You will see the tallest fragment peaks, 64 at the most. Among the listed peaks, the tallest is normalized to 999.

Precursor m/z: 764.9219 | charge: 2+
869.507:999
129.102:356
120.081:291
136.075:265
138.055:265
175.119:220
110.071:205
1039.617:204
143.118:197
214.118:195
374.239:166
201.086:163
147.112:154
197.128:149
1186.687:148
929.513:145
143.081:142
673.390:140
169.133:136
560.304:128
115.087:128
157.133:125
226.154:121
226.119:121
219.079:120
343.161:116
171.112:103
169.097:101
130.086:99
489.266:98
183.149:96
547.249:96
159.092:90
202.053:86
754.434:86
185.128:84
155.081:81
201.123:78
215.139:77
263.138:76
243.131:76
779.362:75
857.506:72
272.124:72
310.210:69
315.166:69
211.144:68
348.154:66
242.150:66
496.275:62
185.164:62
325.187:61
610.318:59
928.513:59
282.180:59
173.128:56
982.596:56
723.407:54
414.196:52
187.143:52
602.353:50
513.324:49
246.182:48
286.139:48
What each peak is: 115.087 (a(2)) | 120.081 (imm(F)) | 129.102 (y(1)-H2O) | 130.086 (y(1)-NH3) | 143.081 (b(2)) | 143.118 (int. GI-CO) | 147.112 (y(1)) | 157.133 (int. IA-CO) | 169.133 (int. PV-CO) | 171.112 (int. GI) | 183.149 (int. IP-CO) | 185.128 (int. IA) | 197.128 (int. PV) | 201.086 (int. AE) | 211.144 (int. IP) | 214.118 (b(3)) | 272.124 (int. AAE) | 310.210 (int. IPV) | 315.166 (a(4)) | 343.161 (b(4)) | 348.154 (int. AEF) | 374.239 (y(4)) | 489.266 (y(5)) | 496.275 (int. PVIAD) | 547.249 (b(6)) | 560.304 (y(6)) | 673.390 (y(7)) | 869.507 (y(9)) | 982.596 (y(10)) | 1039.617 (y(11)) | 1186.687 (y(12))
Potential peptides:
#1 AAAEFGIPVIADGGIK | 99%
Modifications: none
Theoretical neutral mass: 1527.8297 Da
Precursor mass error: -0.3 ppm
Intensity explained: 61%
Cleavages seen: 11 of 15
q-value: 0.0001
Measured neutral mass: 1527.829 Da

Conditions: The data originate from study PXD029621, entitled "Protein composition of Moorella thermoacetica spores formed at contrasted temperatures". Material from Moorella thermoacetica ATCC 39073 was analysed. Spores lysed by bead beating, proteins given a short SDS-PAGE migration and in-gel trypsin digestion; nanoLC C18 75-min gradient on a Q Exactive Plus, data-dependent HCD, label-free spectral counting. Conditions of this sample: strain: ATCC 39073; material: spores; treatment: sporulation at 55 °C; medium: meat liver agar; extract: total spore protein extract. Proteolysis: trypsin. Measured on Exactive Plus (HCD).